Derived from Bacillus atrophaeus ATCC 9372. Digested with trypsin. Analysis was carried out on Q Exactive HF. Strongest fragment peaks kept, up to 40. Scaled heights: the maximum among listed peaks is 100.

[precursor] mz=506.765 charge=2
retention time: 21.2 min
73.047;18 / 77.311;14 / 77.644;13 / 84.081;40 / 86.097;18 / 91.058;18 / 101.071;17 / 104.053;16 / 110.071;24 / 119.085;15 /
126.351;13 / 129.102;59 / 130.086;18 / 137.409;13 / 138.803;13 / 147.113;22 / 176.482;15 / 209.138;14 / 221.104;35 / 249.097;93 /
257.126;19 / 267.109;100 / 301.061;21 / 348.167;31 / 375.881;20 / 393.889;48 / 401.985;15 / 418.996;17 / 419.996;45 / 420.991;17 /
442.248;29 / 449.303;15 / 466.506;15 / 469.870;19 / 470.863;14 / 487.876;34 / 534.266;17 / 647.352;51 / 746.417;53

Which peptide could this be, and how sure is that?
- EHVIQQMK 99%

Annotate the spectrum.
{"b2": 267.109, "b2-H2O": 249.097, "y1-H2O": 129.102, "y6": 746.417, "y5": 647.352, "immonium K-NH3": 84.081, "b3-H2O": 348.167, "y7++": 442.248, "immonium H": 110.071, "y1": 147.113, "QQ internal": 257.126, "y1-NH3": 130.086, "immonium L/I": 86.097, "y4": 534.266, "immonium Q": 101.071, "immonium M": 104.053}

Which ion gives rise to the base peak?
For m/z 267.109, the assignment is b2: the first 2 residues (EH), charge 1+.

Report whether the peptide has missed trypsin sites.
No.

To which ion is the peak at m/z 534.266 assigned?
m/z 534.266 is assigned as y4, that is, the last 4 residues (QQMK), charge 1+.

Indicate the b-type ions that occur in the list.
b2.